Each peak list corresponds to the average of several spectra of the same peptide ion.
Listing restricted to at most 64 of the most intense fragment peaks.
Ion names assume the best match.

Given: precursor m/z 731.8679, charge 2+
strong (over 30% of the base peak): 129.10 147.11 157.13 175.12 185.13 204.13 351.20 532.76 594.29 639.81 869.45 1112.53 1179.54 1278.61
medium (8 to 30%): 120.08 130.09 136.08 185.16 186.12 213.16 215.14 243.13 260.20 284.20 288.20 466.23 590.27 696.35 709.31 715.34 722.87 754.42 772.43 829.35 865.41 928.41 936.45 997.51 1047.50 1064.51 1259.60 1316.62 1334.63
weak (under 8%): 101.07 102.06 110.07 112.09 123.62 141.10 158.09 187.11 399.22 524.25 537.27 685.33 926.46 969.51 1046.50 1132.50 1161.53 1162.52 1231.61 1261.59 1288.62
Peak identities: Q immonium = 101.07; R-NH3 immonium = 112.09; F immonium = 120.08; y1-H2O = 129.10; y1-NH3 = 130.09; y1 = 147.11; a2 = 157.13; b2 = 185.13; internal-IV-CO = 185.16; y2-H2O = 186.12; y2-NH3 = 187.11; y2 = 204.13; internal-IV = 213.16; b3 = 284.20; y3 = 351.20; b4 = 399.22; y4 = 466.23; y10-NH3(2+) = 524.25; y10(2+) = 532.76; y5 = 537.27; y11(2+) = 590.27; y6 = 594.29; y12(2+) = 639.81; y13(2+) = 696.35; y7 = 709.31; parent-H2O(2+) = 722.87; b7 = 754.42; y8 = 865.41; b8 = 869.45; b9 = 926.46; y9 = 936.45; a10 = 969.51; b10 = 997.51; y10-H2O = 1046.50; y10-H2O M+1 = 1047.50; y10 = 1064.51; b11 = 1112.53; y11-H2O = 1161.53; y11-NH3 = 1162.52; y11 = 1179.54; a12 = 1231.61; b12 = 1259.60; y12-NH3 = 1261.59; y12 = 1278.61; a13 = 1288.62; b13 = 1316.62
Top candidate: AIVDQARN[Deamidated]GADFGK (prob. 99%)
Modifications: deamidation on N8; Formula: C62H99N19O22; Calculated mass: 1461.7212 Da; Intensity explained: 86%; Cleavages seen: 13 of 13; Protein: Chaperone SurA (surA, P0ABZ6); Organism: Escherichia coli

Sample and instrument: The sample was sourced from Escherichia coli. Note that fragmentation was by HCD.